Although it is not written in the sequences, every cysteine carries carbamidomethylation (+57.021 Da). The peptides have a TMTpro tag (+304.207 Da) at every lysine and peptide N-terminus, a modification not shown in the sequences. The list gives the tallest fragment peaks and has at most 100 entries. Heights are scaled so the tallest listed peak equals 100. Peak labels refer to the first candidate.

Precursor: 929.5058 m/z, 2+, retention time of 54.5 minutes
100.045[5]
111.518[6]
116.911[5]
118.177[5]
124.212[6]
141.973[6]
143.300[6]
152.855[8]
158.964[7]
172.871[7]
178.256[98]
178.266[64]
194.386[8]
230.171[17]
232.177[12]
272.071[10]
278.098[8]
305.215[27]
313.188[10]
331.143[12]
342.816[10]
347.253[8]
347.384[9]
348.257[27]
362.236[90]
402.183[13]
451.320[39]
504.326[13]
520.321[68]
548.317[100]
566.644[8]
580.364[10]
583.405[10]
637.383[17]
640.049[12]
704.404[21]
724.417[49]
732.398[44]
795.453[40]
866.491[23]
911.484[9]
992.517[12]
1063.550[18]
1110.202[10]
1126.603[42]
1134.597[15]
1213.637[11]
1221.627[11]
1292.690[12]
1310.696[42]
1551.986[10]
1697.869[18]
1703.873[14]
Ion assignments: 451.320 = y1 +K; 580.364 = y2 +E; 637.383 = y3 +G; 724.417 = y4 +S; 795.453 = y5 +A; 866.491 = y6 +A; 1126.603 = y8 +PY; 1213.637 = y9 +S; 1310.696 = y10 +P; 362.236 = b1 +G; 548.317 = b2 +W; 732.398 = b4 +PS; 992.517 = b6 +PY; 1063.550 = b7 +A; 1134.597 = b8 +A; 1221.627 = b9 +S; 1292.690 = y10-H2O; 520.321 = a2; 704.404 = a4; 305.215 = tag ion
Putative peptide: GWPSPYAASGEK
Match confidence: 0.99
Modifications: only the fixed ones | Molecular formula: C73[13C]14H130N16[15N]4O24 | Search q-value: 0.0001 | From protein: A-kinase anchor protein 1, mitochondrial (Akap1, O08715) | Residues: 173-184 | Observed mass: 1856.997 Da | Order taken from the database: P5-Y6

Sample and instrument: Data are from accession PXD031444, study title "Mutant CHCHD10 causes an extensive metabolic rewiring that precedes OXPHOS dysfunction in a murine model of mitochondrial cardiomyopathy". The sample analysed here came from Mus musculus. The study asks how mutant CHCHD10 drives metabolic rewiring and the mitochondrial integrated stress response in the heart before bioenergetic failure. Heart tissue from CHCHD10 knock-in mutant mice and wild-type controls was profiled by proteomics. The sample: material: heart. Enzyme: trypsin. Fragmentation was carried out by HCD, with Orbitrap Fusion Lumos as the instrument.